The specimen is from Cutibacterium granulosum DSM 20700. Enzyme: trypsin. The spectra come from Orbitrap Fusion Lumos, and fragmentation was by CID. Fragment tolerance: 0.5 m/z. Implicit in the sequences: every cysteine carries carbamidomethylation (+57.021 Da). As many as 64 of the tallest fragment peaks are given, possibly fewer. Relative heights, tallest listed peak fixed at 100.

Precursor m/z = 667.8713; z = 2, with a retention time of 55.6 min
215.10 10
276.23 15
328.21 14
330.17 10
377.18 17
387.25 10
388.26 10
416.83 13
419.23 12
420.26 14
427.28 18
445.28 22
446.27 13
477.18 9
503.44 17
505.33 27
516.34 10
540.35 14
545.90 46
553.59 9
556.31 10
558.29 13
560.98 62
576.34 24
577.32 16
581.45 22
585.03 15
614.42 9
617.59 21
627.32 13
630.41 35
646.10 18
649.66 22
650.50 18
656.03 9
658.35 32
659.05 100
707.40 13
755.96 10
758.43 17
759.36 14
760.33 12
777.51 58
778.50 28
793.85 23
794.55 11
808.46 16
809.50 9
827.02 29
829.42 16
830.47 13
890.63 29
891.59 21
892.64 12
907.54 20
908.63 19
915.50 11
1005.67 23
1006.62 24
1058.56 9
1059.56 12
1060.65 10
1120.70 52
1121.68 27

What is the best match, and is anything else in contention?
TLDDLFNQLKK
Match probability: 99%
Alternatives: n/a

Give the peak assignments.
215.10	b2
330.17	b3
388.26	y3
427.28	b4-18
445.28	b4
503.44	y8^2
516.34	y4
540.35	b5-18
558.29	b5
560.98	y9^2
617.59	y10^2
630.41	y5
659.05	prec-18^2
777.51	y6
778.50	y6+i
890.63	y7
891.59	y7+i
1005.67	y8
1120.70	y9
1121.68	y9+i